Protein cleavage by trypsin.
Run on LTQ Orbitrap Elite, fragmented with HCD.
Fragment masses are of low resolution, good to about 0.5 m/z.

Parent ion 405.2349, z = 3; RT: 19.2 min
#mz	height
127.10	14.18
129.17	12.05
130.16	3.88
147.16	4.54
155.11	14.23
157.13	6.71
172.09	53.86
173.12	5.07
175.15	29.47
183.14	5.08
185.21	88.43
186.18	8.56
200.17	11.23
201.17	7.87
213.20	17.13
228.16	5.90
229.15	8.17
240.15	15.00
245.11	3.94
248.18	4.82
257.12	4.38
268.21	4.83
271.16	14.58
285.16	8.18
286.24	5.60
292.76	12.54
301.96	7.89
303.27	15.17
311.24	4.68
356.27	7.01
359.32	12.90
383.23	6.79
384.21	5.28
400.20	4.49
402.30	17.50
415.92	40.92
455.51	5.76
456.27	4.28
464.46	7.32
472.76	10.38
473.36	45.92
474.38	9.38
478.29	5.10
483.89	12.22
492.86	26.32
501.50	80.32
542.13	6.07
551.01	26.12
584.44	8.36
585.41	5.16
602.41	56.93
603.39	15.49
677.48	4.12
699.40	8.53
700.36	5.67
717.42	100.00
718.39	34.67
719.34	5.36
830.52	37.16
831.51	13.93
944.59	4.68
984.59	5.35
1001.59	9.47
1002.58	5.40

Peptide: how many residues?
It contains 11 residues.

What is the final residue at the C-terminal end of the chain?
Residue: arginine (R).

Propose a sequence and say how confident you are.
IVGNLDEAVKR
Match probability: 0.99

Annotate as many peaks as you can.
y(1)-H2O+ 157.13
y(1)+ 175.15
a(2)+ 185.21
b(2)+ 213.20
b(5)-H2O++ or y(6)+++ 240.15
y(2)-H2O+ 285.16
y(5)-H2O++ 292.76
y(5)++ 301.96
y(2)+ 303.27
a(4)+ 356.27
y(6)++ 359.32
y(3)+ 402.30
y(7)++ 415.92
y(8)++ 472.76
y(4)+ 473.36
y(4)+ isotope 474.38
y(9)++ 501.50
y(10)++ 551.01
y(5)-H2O+ 584.44
y(5)+ 602.41
y(5)+ isotope 603.39
y(6)-H2O+ 699.40
y(6)+ 717.42
y(6)+ isotope 718.39
y(7)+ 830.52
y(7)+ isotope 831.51
y(8)+ 944.59
y(9)-NH3+ 984.59
y(9)+ 1001.59
y(9)+ isotope 1002.58

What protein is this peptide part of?
LUD domain-containing protein (Ccel_2993, B8I8V5, Ruminiclostridium cellulolyticum), residues 142 to 152.

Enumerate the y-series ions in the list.
y1, y2, y3, y4, y5, y6, y7, y8, y9 and y10.

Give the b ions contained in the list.
b2.

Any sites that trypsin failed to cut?
1, located after K10.